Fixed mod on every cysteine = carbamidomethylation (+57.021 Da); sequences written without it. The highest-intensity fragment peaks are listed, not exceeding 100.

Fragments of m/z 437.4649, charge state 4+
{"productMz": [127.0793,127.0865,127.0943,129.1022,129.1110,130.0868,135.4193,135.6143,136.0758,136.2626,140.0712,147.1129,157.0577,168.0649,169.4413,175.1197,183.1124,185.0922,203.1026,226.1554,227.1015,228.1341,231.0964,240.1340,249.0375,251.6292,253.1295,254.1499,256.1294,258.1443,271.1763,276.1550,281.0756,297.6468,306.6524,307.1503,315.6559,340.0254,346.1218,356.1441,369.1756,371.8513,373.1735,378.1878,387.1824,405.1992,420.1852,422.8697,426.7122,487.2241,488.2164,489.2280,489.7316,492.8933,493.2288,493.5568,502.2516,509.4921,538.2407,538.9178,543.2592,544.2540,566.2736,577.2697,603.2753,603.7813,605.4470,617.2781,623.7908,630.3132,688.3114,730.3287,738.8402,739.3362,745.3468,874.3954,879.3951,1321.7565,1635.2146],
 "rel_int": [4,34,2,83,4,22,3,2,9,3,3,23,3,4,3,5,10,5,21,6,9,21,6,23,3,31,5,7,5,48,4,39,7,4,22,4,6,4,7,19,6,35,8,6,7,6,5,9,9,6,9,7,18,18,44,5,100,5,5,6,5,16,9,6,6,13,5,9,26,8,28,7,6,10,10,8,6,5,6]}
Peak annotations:
147.1129 y1
276.1550 y2
405.1992 y3
203.1026 y3++
502.2516 y4
251.6292 y4++
617.2781 y5
566.2736 y9++
623.7908 y10++
688.3114 y11++
738.8402 y12++
492.8933 y12+++
271.1763 b2
745.3468 b6
373.1735 b6++
129.1022 y1-H2O
130.0868 y1-NH3
258.1443 y2-H2O
387.1824 y3-H2O
730.3287 y12-NH3++
254.1499 b2-NH3
127.0865 b2-H2O++
493.2288 b8-NH3++
227.1015 int. PE
231.0964 int. TE
346.1218 int. TED
356.1441 int. PEE
739.3362 y12++ isotope
Best hit: [Carbamyl]-VKTEDEKEKDPEEK
Certainty: 0.99
Elemental formula: C72H119N19O31
Calculated mass: 1745.8319 Da
Precursor mass error: -0.8 ppm
Explained intensity: 63%
Cleavages seen: 10 of 13
Protein match: Histone deacetylase 1 (HDAC1, Q13547)
Protein positions: 443-456
Organism: Homo sapiens
Neutral mass: 1745.830 Da
Order not fixed by the main ion series: V1-K2, K7-K9

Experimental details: The sample was obtained from Homo sapiens. The sample: strain: LoVo. The proteins underwent trypsin digestion. Fragmentation type: HCD.